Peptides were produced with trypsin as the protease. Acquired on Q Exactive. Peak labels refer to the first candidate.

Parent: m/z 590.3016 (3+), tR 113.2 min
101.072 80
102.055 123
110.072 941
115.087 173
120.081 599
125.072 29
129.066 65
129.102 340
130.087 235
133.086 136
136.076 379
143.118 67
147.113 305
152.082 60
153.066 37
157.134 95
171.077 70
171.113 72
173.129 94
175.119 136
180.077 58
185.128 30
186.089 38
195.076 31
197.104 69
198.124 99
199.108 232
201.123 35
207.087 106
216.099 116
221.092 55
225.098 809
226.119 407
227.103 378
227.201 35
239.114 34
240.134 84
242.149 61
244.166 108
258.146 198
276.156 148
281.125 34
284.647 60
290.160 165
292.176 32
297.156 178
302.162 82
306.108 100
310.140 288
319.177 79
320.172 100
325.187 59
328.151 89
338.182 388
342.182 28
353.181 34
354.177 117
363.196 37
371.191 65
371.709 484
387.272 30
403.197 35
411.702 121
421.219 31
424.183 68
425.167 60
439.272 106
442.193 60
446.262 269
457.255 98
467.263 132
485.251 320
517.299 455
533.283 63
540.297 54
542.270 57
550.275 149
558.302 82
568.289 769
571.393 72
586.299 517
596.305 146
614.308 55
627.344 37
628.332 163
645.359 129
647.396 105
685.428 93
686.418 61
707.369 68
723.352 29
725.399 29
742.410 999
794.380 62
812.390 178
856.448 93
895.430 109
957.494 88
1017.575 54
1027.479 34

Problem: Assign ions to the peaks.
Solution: 101.072 [imm(Q)] | 102.055 [imm(E)] | 110.072 [imm(H)] | 120.081 [imm(F)] | 129.066 [AG internal] | 129.102 [y1-H2O] | 130.087 [y1-NH3] | 143.118 [GL-CO internal] | 147.113 [y1] | 171.113 [GL internal] | 173.129 [SI-CO internal] | 197.104 [a2] | 198.124 [PQ-CO internal] | 199.108 [TP internal] | 201.123 [SI internal] | 207.087 [b2-H2O] | 216.099 [TN internal] | 225.098 [b2] | 226.119 [PQ internal] | 227.103 [PE internal] | 242.149 [AGL internal] | 258.146 [y2-H2O] | 276.156 [y2] | 284.647 [b5-H2O++] | 297.156 [PQA internal] | 310.140 [TPE-H2O internal] | 320.172 [b3-H2O] | 328.151 [TPE internal] | 338.182 [b3] | 342.182 [b6++] | 354.177 [PQAG internal] | 363.196 [y7-NH3++] | 371.191 [AGLE internal] | 371.709 [y7++] | 442.193 [PETN internal] | 446.262 [y4] | 457.255 [a4] | 467.263 [PQAGL internal] | 485.251 [b4] | 517.299 [y5] | 558.302 [a5] | 568.289 [b5-H2O] | 586.299 [b5] | 596.305 [PQAGLE internal] | 627.344 [y6-H2O] | 628.332 [y6-NH3] | 645.359 [y6] | 742.410 [y7] | 794.380 [b7-H2O] | 812.390 [b7] | 856.448 [y8] | 895.430 [b8-H2O] | 957.494 [y9] | 1027.479 [b9]

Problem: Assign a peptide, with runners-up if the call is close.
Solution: HSIFTPETNPQAGLEK
Chance of being right: 99%